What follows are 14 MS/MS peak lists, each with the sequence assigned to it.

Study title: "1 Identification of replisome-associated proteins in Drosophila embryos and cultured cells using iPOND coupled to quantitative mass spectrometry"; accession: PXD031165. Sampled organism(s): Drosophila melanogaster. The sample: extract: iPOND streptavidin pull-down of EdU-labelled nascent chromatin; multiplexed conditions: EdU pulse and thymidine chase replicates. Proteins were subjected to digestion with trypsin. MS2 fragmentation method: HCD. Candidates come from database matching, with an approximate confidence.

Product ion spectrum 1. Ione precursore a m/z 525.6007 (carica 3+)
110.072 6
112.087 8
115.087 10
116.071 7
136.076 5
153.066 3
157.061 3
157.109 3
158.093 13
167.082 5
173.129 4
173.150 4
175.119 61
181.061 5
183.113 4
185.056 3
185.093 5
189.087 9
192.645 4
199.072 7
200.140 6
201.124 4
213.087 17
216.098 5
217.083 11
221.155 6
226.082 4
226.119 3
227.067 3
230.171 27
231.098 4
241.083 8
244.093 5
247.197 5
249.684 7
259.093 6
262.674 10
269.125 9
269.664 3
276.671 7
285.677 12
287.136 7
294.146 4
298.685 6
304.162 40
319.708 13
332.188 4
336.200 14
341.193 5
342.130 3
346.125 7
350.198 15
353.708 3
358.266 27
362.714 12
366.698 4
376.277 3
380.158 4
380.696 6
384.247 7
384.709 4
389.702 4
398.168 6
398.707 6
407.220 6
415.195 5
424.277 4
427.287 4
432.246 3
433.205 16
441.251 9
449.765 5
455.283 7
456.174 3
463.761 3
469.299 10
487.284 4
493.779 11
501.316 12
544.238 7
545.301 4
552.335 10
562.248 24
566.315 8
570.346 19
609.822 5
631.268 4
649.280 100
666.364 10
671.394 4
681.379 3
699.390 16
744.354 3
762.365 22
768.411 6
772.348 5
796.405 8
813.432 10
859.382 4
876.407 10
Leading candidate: (+229.16)-KPDENLSEEER (prob. 0.90) or K(+229.16)PDENLSEEER (prob. 0.10)
Same sequence; the site is what is uncertain.
Assigned peaks (best match):
649.280,y5
175.119,y1
304.162,y2
230.171,whole tag
358.266,b1
562.248,y4
762.365,y6
570.346,b3
213.087,internal PD
433.205,y3
699.390,b4
350.198,b4^2+
158.093,y1-NH3
285.677,b3^2+
217.083,internal SE
813.432,b5
552.335,b3-H2O
876.407,y7
189.087,internal SE-CO
796.405,b5-NH3
112.087,Imm-R-NH3
241.083,internal EE-H2O
287.136,y2-NH3
199.072,internal SE-H2O
346.125,internal SEE
544.238,y4-H2O
276.671,b3-H2O^2+
259.093,internal EE
407.220,b5^2+
398.707,b5-NH3^2+
185.093,internal PD-CO
244.093,internal EN
216.098,internal EN-CO
341.193,b4-H2O^2+
415.195,y3-H2O
671.394,a4
183.113,internal LS-H2O
173.129,internal LS-CO
231.098,internal EE-CO
859.382,y7-NH3
201.124,internal LS
226.082,internal EN-H2O
631.268,y5-H2O
681.379,b4-H2O
456.174,internal PDEN
157.109,y1-H2O
342.130,internal PDE
744.354,y6-H2O
463.761,b6^2+

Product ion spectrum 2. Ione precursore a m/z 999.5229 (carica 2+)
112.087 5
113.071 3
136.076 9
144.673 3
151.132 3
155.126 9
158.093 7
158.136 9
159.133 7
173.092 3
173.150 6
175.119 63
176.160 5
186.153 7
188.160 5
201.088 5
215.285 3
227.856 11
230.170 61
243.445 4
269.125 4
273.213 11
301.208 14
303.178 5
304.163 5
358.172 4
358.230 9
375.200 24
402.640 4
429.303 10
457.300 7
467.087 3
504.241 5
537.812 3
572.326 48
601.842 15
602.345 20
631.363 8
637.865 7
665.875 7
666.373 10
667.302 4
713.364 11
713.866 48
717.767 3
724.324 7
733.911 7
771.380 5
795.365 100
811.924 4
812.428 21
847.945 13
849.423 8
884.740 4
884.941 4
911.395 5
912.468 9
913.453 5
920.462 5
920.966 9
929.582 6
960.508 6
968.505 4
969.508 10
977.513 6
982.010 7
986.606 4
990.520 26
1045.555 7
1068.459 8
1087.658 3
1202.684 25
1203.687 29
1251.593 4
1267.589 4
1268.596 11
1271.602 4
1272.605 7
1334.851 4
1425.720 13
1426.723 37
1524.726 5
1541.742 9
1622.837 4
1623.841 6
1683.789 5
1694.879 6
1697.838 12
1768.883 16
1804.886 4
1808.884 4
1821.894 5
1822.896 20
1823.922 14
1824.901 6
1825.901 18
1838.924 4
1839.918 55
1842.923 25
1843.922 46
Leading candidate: (+229.16)-AGVDK(+229.16)GTDAGYEAER isolated at M+1 (prob. 0.99)
Assigned peaks:
795.365,y7
175.119,y1
230.170,whole tag
713.866,y11^2+ isotope
572.326,b4
1426.723,y11 isotope
1203.687,b8 isotope
990.520,p-NH3^2+
1202.684,b8
375.200,y3
812.428,b12^2+ isotope
602.345,b8^2+ isotope
601.842,b8^2+
301.208,b1
1425.720,y11
713.364,y11^2+
273.213,a1
429.303,a3
666.373,b10^2+ isotope
136.076,Imm-Y
358.230,b2
1068.459,y10
631.363,internal DK(+229.16)GT
665.875,b10^2+
457.300,b3
158.093,y1-NH3
724.324,y6
929.582,b5
1623.841,b12 isotope
304.163,y2
112.087,Imm-R-NH3
504.241,y4
1622.837,b12
358.172,y3-NH3
811.924,b12^2+
986.606,b6
667.302,y5
1087.658,b7

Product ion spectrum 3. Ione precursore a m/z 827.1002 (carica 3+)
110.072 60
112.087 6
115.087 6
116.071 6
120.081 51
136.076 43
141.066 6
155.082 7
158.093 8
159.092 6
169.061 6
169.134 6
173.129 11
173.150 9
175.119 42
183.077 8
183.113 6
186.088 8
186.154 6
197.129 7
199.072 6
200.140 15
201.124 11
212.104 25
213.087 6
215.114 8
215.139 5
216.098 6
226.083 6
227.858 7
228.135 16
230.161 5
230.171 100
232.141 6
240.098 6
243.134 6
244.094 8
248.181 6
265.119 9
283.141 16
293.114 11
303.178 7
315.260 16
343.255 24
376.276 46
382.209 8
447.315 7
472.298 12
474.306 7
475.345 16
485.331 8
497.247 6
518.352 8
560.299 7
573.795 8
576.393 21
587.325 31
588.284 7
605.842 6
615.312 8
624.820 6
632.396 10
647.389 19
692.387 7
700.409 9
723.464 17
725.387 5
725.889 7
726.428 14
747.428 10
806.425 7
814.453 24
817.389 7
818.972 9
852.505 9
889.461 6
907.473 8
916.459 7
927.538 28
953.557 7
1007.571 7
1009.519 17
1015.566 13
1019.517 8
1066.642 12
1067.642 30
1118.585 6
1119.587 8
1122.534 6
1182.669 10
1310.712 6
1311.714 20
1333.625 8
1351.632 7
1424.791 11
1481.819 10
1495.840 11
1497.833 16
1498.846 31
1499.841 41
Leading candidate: (+229.16)-LAAFDFDHTIVSQNTDTVVR isolated at M+1 (prob. 0.90)
Assigned peaks:
230.171,whole tag
110.072,Imm-H
120.081,Imm-F
175.119,y1
343.255,b1
1009.519,b7
315.260,a1
632.396,b4
747.428,b5
1119.587,y10 isotope
1019.517,y9
158.093,y1-NH3
485.331,b3
573.795,b8^2+
615.312,b9-H2O^2+
474.306,y4
1118.585,y10
112.087,Imm-R-NH3

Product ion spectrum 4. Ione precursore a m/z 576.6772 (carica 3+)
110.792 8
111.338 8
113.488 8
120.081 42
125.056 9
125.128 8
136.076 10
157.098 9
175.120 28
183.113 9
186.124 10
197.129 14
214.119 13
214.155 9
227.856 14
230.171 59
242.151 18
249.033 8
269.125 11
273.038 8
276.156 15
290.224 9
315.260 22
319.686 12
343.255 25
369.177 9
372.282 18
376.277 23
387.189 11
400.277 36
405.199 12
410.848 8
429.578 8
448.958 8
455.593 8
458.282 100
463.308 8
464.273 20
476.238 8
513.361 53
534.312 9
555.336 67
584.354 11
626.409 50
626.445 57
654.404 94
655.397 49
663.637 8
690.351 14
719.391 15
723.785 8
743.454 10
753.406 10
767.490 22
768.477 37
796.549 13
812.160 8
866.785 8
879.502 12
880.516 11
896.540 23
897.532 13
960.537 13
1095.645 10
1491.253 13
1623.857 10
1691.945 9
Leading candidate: (+229.16)-IDPVIQIANM(+15.99)VIR isolated at M+1 (prob. 0.99)
Assigned peaks:
458.282,b2
654.404,b4
555.336,b3
230.171,whole tag
626.409,a4
768.477,y7-CH4SO
175.120,y1
343.255,b1
896.540,y8-CH4SO
767.490,b5
315.260,a1
719.391,y6
960.537,y8
584.354,y5-CH4SO
534.312,y4

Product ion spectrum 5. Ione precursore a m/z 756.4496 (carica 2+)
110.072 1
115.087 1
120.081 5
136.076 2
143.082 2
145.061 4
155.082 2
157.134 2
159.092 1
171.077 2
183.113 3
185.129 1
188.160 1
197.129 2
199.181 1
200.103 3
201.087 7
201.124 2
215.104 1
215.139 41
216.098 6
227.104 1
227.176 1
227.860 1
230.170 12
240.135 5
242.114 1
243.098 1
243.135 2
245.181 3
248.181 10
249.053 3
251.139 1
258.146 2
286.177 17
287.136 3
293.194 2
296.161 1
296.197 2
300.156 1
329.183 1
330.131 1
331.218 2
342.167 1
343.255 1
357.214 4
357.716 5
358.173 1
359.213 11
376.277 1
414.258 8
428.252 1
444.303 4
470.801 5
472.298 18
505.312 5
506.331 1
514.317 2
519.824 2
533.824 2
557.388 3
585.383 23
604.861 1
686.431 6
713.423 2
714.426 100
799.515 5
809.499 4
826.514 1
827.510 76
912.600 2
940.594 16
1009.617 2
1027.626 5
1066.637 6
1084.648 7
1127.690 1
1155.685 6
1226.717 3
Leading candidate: (+229.16)-ELIEIISGAAALT(-18.01) (prob. 0.90)
Assigned peaks:
714.426,b4
827.510,b5
215.139,y2
585.383,b3
472.298,b2
286.177,y3
940.594,b6
230.170,whole tag
359.213,b1
1084.648,b8
1066.637,b8-H2O
1155.685,b9
216.098,internal SGA
686.431,a4
799.515,a5
1027.626,b7
240.135,internal ISG-H2O
809.499,b5-H2O
145.061,internal SG
444.303,a2
357.214,y4
183.113,internal IS-H2O
557.388,a3
287.136,internal SGAA
200.103,internal GAA
1226.717,b10
331.218,a1
1009.617,b7-H2O
201.124,internal IS
157.134,internal AL-CO
143.082,internal AA
258.146,internal ISG
243.135,internal IE
197.129,y2-H2O
912.600,a6
1127.690,a9
199.181,internal LI-CO
115.087,internal AA-CO
185.129,internal AL
428.252,y5
227.176,internal LI
329.183,internal ISGA

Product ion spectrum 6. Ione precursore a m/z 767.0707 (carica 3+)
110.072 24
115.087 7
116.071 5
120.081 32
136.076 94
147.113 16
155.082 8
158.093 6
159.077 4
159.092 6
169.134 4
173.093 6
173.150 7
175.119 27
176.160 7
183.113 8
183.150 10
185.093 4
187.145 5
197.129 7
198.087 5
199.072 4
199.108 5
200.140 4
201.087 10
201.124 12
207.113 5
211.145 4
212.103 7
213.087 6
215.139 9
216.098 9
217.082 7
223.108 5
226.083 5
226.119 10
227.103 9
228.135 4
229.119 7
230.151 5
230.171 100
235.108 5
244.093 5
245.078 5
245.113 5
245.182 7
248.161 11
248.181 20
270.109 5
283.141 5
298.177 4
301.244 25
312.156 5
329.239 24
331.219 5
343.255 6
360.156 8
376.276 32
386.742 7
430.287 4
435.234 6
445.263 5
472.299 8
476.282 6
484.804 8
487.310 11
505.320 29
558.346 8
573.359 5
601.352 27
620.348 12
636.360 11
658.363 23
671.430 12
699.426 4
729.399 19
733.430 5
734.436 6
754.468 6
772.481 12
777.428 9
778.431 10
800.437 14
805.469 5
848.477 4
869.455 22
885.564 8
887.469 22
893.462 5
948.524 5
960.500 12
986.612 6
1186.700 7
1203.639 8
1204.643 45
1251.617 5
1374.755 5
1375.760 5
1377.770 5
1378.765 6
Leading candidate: (+229.16)-LEADAASYAEVTNLDEK(+229.16) isolated at M+2 (prob. 0.99)
Assigned peaks:
230.171,whole tag
136.076,Imm-Y
376.276,y1
505.320,y2
658.363,b4
869.455,b7-H2O
887.469,b7
729.399,b5
800.437,b6
620.348,y3
487.310,y2-H2O
472.299,b2
343.255,b1
734.436,y4 isotope
733.430,y4
948.524,y6

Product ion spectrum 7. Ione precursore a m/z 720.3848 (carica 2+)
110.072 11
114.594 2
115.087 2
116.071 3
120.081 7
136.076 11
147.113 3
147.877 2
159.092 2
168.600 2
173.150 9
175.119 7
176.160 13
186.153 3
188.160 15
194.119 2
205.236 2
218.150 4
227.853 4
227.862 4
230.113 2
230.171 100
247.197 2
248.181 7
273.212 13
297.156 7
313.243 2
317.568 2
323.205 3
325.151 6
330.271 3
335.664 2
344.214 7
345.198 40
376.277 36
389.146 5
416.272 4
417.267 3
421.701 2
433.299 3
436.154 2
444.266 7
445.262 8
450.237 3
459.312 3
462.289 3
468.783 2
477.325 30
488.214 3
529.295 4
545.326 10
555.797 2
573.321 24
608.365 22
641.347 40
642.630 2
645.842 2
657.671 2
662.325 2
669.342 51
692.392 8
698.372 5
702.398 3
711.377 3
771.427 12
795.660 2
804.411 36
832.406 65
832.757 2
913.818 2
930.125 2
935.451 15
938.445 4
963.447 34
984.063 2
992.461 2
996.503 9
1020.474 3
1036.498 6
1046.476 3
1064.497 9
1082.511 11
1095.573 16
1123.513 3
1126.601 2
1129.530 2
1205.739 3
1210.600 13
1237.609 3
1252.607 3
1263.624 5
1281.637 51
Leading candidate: (+229.16)-DVD(-18.01)GAYMTK(+229.16) (prob. 0.85) or other (prob. 0.15)
Assigned peaks:
230.171,whole tag
832.406,b6
669.342,b5
345.198,b1
641.347,a5
376.277,y1
804.411,a6
963.447,b7
477.325,y2
608.365,y3
1095.573,y8
935.451,a7
771.427,y4
136.076,Imm-Y
1064.497,b8
996.503,y7
444.266,b2
325.151,internal VD(-18.01)GA
1036.498,a8
389.146,internal D(-18.01)GAY
416.272,a2
459.312,y2-H2O
1046.476,b8-H2O
711.377,p-H2O^2+

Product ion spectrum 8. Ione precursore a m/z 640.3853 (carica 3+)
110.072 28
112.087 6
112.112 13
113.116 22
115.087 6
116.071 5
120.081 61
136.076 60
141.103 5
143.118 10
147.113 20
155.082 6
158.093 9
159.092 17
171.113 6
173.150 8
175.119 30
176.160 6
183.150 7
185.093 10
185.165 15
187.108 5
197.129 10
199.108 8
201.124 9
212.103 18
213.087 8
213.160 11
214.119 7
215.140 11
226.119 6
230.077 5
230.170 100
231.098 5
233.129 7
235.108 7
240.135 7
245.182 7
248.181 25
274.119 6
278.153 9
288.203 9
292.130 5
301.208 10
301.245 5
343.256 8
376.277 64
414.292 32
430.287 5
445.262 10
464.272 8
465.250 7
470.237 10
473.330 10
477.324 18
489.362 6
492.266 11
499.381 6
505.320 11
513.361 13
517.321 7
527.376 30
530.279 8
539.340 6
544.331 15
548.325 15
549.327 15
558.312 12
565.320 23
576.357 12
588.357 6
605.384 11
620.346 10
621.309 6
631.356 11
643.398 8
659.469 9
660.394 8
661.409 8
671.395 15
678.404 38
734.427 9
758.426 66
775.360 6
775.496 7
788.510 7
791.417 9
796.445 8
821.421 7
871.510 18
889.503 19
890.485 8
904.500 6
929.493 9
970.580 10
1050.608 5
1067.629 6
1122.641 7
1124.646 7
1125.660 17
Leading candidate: (+229.16)-SQVVDIVITEQTK(+229.16) isolated at M+1 (prob. 0.90)
Assigned peaks:
230.170,whole tag
758.426,b5
376.277,y1
871.510,b6
477.324,y2
544.331,b3
605.384,y3
445.262,b2
970.580,b7
734.427,y4
643.398,b4
588.357,y3-NH3

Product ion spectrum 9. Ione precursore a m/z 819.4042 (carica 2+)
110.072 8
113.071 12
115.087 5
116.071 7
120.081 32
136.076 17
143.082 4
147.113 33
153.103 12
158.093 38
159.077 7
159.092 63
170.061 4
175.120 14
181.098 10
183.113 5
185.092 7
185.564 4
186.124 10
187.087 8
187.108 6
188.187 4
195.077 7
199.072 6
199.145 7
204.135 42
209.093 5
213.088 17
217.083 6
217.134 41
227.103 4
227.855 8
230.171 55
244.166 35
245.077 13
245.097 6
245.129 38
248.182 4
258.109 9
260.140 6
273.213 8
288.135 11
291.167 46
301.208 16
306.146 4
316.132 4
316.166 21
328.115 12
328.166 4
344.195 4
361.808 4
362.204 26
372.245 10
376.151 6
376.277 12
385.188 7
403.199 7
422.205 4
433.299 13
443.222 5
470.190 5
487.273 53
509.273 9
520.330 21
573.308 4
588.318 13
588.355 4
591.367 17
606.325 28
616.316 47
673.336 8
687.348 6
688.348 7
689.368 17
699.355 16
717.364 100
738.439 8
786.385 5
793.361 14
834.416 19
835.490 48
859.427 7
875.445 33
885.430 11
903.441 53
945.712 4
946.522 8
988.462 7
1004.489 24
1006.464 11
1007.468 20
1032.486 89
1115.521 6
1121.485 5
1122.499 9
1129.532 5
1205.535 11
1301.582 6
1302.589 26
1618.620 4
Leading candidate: AADETWEPFASGK(+229.16) (prob. 0.98)
Assigned peaks:
159.092,Imm-W
230.171,whole tag
835.490,y6
120.081,Imm-F
520.330,y3
591.367,y4
433.299,y2
376.277,y1
258.109,b3
946.522,y7-H2O
738.439,y5
115.087,a2
470.190,b5-H2O
143.082,b2

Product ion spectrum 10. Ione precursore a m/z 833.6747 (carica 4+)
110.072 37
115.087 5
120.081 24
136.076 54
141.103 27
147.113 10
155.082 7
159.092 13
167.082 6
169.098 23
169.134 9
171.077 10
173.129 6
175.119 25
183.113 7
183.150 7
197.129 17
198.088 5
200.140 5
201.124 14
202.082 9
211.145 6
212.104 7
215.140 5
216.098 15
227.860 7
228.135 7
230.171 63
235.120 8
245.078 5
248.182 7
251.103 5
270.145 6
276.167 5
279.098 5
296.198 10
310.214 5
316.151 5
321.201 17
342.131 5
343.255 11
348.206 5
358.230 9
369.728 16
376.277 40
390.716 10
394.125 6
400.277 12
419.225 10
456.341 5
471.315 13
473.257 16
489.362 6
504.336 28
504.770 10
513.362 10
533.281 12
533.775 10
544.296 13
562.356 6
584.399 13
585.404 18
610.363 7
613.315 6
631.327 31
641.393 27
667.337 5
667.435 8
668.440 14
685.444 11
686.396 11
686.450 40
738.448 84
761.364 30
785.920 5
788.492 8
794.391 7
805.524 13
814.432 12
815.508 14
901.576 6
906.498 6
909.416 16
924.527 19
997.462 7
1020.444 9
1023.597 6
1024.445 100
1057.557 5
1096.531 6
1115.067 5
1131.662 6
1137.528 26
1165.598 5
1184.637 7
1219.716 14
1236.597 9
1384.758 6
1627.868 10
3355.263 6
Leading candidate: (+229.16)-QDASYDDIVTNTSNLDEPVVWPHQK(+229.16) isolated at M+2 (prob. 0.98)
Assigned peaks:
1024.445,b7
738.448,y4
230.171,whole tag
136.076,Imm-Y
376.277,y1
110.072,Imm-H
631.327,b4
504.336,y2
641.393,y3
1137.528,b8
924.527,y5
197.129,internal PV
321.201,y3^2+
473.257,b2
909.416,b6
369.728,y4^2+
216.098,internal TN
1219.716,y8
201.124,internal VT
544.296,b3
159.092,Imm-W
296.198,internal PVV
202.082,internal SN
1236.597,b9
358.230,b1
169.134,internal PV-CO
235.120,internal PH
183.113,internal VT-H2O
228.135,internal NL
794.391,b5
610.363,y8^2+
1023.597,y6
613.315,b4-H2O
394.125,internal YDD
173.129,internal VT-CO
342.131,internal DEP
251.103,internal SY
200.140,internal NL-CO
198.088,internal TN-H2O
279.098,internal YD
245.078,internal DE

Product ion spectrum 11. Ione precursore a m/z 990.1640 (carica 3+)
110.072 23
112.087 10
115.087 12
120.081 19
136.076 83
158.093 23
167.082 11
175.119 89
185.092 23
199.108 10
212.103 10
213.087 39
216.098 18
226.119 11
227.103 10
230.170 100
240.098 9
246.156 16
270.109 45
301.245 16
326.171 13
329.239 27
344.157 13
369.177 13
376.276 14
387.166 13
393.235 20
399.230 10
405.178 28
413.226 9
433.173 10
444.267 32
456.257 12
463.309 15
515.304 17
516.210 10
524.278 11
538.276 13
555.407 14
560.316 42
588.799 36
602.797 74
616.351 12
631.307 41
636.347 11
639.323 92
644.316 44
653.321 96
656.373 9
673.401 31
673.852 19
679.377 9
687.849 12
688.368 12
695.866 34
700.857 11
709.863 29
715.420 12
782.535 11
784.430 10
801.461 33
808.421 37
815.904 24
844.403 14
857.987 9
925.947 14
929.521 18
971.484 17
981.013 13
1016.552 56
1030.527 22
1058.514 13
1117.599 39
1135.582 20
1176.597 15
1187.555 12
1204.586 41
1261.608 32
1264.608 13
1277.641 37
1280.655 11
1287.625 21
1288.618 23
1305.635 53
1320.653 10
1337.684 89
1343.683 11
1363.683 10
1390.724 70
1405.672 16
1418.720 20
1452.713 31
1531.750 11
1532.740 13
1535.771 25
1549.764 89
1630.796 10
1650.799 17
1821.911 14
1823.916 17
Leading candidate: (+229.16)-YFREYSETIPDGYTSQQLSNLAR isolated at M+1 (prob. 0.99)
Assigned peaks:
230.170,whole tag
653.321,b8^2+
1549.764,y14
1337.684,y12
175.119,y1
136.076,Imm-Y
602.797,b7^2+
1390.724,a9
1016.552,y9
1305.635,b8
270.109,internal PDG
644.316,b8-H2O^2+
560.316,y5
1204.586,b7
213.087,internal PD
1117.599,y10
808.421,b4-NH3
1277.641,a8
801.461,y7
673.401,y6
1452.713,y13
709.863,b9^2+
815.904,b11^2+
185.092,internal PD-CO
158.093,y1-NH3
1288.618,b8-NH3
1287.625,b8-H2O
393.235,b1
1418.720,b9
120.081,Imm-F
216.098,internal SQ
929.521,y8
971.484,b5-NH3
246.156,y2
1176.597,a7
925.947,b13^2+
344.157,internal SQQ
1058.514,b6-NH3
1532.740,y14-NH3
326.171,internal IPD
538.276,b6^2+
456.257,y4-NH3
1187.555,b7-NH3
1531.750,y14-H2O
700.857,b9-H2O^2+
1280.655,y11
1320.653,y12-NH3
784.430,y7-NH3
1630.796,b11
433.173,internal PDGY
112.087,Imm-R-NH3
656.373,y6-NH3
679.377,b3-NH3
413.226,b4^2+

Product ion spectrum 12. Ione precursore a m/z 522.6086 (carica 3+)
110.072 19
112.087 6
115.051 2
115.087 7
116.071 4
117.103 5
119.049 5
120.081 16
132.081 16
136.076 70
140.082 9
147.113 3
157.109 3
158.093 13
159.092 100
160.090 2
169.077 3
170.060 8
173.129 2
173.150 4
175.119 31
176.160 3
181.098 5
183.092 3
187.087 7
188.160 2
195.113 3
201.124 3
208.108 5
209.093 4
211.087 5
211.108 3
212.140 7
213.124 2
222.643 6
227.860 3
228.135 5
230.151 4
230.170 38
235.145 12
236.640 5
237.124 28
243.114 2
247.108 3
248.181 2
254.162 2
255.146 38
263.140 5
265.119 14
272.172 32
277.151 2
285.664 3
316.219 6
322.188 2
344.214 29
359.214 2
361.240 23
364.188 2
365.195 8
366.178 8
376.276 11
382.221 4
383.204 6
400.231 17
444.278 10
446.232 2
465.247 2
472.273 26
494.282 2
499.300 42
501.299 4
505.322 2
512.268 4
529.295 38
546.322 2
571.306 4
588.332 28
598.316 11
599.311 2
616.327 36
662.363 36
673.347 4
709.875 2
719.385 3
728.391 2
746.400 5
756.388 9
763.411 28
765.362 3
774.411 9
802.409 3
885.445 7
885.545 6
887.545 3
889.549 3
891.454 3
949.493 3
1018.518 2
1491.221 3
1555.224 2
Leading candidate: (+229.16)-NQGSWTYVQPR isolated at M+1 (prob. 0.99)
Assigned peaks:
159.092,Imm-W
136.076,Imm-Y
499.300,y4
230.170,whole tag
255.146,y2-NH3
529.295,b3
616.327,b4
662.363,y5
272.172,y2
175.119,y1
344.214,b1
237.124,internal TY-CO
588.332,a4
763.411,y6
472.273,b2
400.231,y3
265.119,internal TY
158.093,y1-NH3
235.145,internal YV-CO
598.316,b4-H2O
444.278,a2
774.411,a5
885.445,b6-H2O
112.087,Imm-R-NH3
316.219,a1
383.204,y3-NH3
228.135,internal VQ
263.140,internal YV
501.299,a3
382.221,y3-H2O
512.268,b3-NH3
802.409,b5
247.108,internal TY-H2O
949.493,y7
157.109,y1-H2O
364.188,internal TYV
1018.518,y8-H2O
254.162,y2-H2O

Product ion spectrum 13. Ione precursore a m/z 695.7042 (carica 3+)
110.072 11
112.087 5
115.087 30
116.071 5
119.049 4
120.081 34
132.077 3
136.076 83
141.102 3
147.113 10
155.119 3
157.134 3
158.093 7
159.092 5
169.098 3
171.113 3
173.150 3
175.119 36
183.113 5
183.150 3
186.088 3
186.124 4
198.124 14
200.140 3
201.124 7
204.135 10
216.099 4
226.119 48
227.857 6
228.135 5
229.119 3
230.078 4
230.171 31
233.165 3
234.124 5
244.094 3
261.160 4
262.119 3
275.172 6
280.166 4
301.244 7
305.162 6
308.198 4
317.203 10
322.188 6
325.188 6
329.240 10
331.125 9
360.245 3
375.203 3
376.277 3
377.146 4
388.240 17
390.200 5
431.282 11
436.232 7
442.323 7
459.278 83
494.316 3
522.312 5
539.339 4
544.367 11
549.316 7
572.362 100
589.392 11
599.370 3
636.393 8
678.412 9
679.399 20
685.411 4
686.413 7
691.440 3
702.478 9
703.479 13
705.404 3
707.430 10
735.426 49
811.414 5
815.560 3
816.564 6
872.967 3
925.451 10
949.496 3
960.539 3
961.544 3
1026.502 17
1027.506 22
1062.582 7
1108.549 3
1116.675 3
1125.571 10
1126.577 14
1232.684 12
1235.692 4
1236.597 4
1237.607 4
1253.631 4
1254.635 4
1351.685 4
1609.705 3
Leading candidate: (+229.16)-SAALYPQVTNDFLNFR (prob. 0.99)
Assigned peaks:
572.362,b4
136.076,Imm-Y
459.278,b3
735.426,b5
226.119,internal PQ
175.119,y1
120.081,Imm-F
230.171,whole tag
388.240,b2
1026.502,y8
198.124,internal PQ-CO
544.367,a4
431.282,a3
707.430,a5
925.451,y7
1125.571,y9
317.203,b1
331.125,internal TND
436.232,y3
158.093,y1-NH3
201.124,internal VT
549.316,y4
325.188,internal PQV
305.162,y2-NH3
322.188,y2
112.087,Imm-R-NH3
228.135,internal QV
811.414,y6
183.113,internal VT-H2O
234.124,internal NF-CO
1237.607,y10-NH3 isotope
230.078,internal ND
377.146,internal NDF
1236.597,y10-NH3
216.099,internal TN
261.160,internal FL
1254.635,y10 isotope
1253.631,y10
961.544,b7 isotope
960.539,b7
200.140,internal QV-CO
233.165,internal FL-CO
360.245,a2
1108.549,y9-NH3
262.119,internal NF
375.203,internal FLN

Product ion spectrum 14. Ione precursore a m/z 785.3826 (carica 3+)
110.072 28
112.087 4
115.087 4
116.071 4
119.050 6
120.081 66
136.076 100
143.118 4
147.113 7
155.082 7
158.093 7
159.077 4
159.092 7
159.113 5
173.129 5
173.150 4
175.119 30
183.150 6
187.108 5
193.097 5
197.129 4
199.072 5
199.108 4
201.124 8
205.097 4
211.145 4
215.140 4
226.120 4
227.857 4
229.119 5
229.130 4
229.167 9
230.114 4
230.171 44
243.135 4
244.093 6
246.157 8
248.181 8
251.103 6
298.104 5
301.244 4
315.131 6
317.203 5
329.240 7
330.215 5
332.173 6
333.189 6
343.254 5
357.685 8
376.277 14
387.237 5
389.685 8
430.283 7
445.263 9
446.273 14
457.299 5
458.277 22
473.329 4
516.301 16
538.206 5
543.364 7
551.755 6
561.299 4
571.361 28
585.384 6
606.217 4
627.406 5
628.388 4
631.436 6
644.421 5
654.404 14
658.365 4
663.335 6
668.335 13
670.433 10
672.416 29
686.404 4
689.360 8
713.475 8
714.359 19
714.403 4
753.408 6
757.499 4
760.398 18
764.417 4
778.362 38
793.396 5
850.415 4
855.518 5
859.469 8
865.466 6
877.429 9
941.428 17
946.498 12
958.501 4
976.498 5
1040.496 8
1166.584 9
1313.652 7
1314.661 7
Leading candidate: (+229.16)-SQAM(+15.99)DYVFGYSVAQDISAR isolated at M+1 (prob. 0.99)
Assigned peaks:
136.076,Imm-Y
120.081,Imm-F
230.171,whole tag
778.362,b5
175.119,y1
714.359,b5-CH4SO
760.398,y7
941.428,b6
516.301,b3
446.273,y4
946.498,y9
877.429,b6-CH4SO
1166.584,y11
445.263,b2
689.360,y6
859.469,y8
246.157,y2
201.124,internal IS
1040.496,b7
1314.661,y12 isotope
1313.652,y12
158.093,y1-NH3
333.189,y3
251.103,internal YS
315.131,internal AQD
663.335,b4
244.093,internal QD
173.129,internal IS-CO
976.498,b7-CH4SO
159.113,internal SV-CO
229.119,internal DI
317.203,b1
187.108,internal SV
159.077,internal SA
205.097,internal FG
229.130,y2-NH3
561.299,y5
112.087,Imm-R-NH3